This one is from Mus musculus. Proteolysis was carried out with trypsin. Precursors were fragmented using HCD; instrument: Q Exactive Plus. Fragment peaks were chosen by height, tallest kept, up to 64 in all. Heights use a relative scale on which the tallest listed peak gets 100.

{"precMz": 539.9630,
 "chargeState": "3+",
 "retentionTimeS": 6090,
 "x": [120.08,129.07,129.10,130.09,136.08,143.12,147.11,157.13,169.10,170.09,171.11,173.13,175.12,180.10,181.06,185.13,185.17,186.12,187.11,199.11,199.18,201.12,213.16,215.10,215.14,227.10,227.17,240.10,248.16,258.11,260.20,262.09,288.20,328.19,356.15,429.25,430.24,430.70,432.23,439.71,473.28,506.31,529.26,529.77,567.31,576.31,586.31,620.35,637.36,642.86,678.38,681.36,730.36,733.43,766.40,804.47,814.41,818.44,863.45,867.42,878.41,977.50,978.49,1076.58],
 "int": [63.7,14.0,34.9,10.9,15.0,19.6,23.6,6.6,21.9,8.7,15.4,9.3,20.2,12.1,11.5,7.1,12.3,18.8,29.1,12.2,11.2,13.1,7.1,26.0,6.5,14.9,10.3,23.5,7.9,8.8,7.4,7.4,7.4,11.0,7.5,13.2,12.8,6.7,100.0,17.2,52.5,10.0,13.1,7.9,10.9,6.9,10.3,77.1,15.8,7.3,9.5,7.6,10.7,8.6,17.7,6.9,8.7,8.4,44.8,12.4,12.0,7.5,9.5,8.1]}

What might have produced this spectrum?
EQVGKVDEIFGQLR
Match probability: 0.99

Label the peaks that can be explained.
y5 at 620.35, immonium F at 120.08, y4 at 473.28, b2-H2O at 240.10, y1 at 175.12, b8-H2O at 867.42, b2 at 258.11, y6 at 733.43, y9 at 1076.58, y8 at 977.50, y2 at 288.20

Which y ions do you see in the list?
y1, y2, y4, y5, y6, y8 and y9.

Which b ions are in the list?
b2.

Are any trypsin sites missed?
1 left uncut: after K5.

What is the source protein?
H/ACA ribonucleoprotein complex subunit 1 (Gar1, Q9CY66), residues 119 to 132.